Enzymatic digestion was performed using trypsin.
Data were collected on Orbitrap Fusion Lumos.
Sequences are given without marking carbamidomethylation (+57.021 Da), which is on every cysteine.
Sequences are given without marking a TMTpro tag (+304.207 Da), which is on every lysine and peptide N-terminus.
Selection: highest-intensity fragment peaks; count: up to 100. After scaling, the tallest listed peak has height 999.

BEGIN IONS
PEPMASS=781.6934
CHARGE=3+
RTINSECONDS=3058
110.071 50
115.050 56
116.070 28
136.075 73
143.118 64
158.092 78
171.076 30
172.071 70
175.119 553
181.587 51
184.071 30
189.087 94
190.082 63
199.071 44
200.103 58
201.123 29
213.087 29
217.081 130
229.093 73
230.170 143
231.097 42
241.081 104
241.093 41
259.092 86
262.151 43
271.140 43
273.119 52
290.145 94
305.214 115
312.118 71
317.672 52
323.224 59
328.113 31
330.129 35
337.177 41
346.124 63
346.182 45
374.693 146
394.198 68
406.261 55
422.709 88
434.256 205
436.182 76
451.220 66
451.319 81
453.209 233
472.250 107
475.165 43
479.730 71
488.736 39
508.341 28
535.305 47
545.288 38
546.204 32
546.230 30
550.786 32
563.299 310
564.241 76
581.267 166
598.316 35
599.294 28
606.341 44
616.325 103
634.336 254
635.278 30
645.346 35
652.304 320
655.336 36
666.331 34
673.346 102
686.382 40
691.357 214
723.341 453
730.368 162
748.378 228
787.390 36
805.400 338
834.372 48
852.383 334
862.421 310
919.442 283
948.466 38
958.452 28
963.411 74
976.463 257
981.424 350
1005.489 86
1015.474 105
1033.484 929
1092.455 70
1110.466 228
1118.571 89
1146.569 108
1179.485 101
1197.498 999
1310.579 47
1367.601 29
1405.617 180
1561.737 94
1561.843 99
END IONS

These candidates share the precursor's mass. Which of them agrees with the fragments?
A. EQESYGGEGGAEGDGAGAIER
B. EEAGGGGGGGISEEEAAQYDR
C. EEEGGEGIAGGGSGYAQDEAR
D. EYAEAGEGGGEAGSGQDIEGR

EEAGGGGGGGISEEEAAQYDR, labeled B.

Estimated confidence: 0.99
Fragment assignments:
| m/z | ion |
|---|---|
| 175.119 | y1 |
| 290.145 | y2 |
| 453.209 | y3 |
| 581.267 | y4 |
| 652.304 | y5 |
| 723.341 | y6 |
| 852.383 | y7 |
| 981.424 | y8 |
| 1110.466 | y9 |
| 1197.498 | y10 |
| 1310.579 | y11 |
| 1367.601 | y12 |
| 434.256 | b1 |
| 563.299 | b2 |
| 634.336 | b3 |
| 691.357 | b4 |
| 748.378 | b5 |
| 805.400 | b6 |
| 862.421 | b7 |
| 919.442 | b8 |
| 976.463 | b9 |
| 1033.484 | b10 |
| 1146.569 | b11 |
| 158.092 | y1-NH3 |
| 273.119 | y2-NH3 |
| 436.182 | y3-NH3 |
| 564.241 | y4-NH3 |
| 635.278 | y5-NH3 |
| 834.372 | y7-H2O |
| 963.411 | y8-H2O |
| 1092.455 | y9-H2O |
| 1179.485 | y10-H2O |
| 545.288 | b2-H2O |
| 616.325 | b3-H2O |
| 673.346 | b4-H2O |
| 730.368 | b5-H2O |
| 787.390 | b6-H2O |
| 958.452 | b9-H2O |
| 1015.474 | b10-H2O |
| 406.261 | a1 |
| 535.305 | a2 |
| 606.341 | a3 |
| 948.466 | a9 |
| 1005.489 | a10 |
| 1118.571 | a11 |
| 115.050 | int(GG) |
| 172.071 | int(GGG) |
| 189.087 | int(SE-CO) |
| 199.071 | int(SE-H2O) |
| 200.103 | int(AQ) |
| 201.123 | int(IS) |
| 217.081 | int(SE) |
| 229.093 | int(GGGG) |
| 231.097 | int(EE-CO) |
| 241.081 | int(EE-H2O) |
| 259.092 | int(EE) |
| 271.140 | int(AAQ) |
| 312.118 | int(EEA-H2O) |
| 328.113 | int(SEE-H2O) |
| 330.129 | int(EEA) |
| 346.124 | int(SEE) |
| 475.165 | int(SEEE) |
| 136.075 | imm Y |
| 305.214 | whole tag |